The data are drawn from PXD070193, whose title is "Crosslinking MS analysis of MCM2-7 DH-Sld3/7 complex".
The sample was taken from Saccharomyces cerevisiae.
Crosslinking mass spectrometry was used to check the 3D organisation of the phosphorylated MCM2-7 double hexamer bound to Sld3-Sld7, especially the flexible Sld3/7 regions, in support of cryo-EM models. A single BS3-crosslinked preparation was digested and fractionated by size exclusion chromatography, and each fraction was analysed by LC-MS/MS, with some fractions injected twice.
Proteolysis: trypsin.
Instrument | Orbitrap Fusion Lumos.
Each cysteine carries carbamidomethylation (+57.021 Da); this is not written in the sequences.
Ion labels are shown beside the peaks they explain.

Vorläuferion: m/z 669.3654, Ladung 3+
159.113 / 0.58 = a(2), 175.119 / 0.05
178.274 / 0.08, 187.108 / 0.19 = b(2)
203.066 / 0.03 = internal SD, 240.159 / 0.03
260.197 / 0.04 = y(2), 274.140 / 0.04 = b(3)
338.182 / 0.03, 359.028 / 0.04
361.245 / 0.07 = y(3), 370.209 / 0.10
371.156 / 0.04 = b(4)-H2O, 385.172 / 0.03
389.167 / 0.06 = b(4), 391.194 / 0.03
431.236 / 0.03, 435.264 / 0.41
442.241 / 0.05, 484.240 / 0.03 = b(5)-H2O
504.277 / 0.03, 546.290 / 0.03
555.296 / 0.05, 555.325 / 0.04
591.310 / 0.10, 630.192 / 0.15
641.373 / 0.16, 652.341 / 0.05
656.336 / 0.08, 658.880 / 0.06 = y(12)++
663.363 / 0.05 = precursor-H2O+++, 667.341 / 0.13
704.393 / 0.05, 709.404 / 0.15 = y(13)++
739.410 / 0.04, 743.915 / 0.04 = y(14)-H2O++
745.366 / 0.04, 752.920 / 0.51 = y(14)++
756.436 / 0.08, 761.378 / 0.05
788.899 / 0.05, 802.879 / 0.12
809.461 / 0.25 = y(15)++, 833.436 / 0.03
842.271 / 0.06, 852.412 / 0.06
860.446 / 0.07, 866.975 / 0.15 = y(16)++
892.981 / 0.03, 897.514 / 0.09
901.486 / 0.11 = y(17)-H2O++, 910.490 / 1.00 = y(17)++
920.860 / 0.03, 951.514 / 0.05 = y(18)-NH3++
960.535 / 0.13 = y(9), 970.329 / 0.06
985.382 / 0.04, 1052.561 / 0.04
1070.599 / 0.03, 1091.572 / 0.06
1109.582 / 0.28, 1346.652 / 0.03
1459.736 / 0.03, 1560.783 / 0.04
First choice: SVSDLSTTRVPNSSTITLK
Estimated confidence: confident
Molecular formula: C84H148N24O32; Calculated monoisotopic mass: 2005.0691 Da; Intensity explained: 53%; Bond coverage: 9 of 18; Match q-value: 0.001; Species: Saccharomyces cerevisiae; Precursor neutral mass: 2005.074 Da; Residues whose order the peaks leave open: S1-V2, T8-V10, P11-I16, L18-K19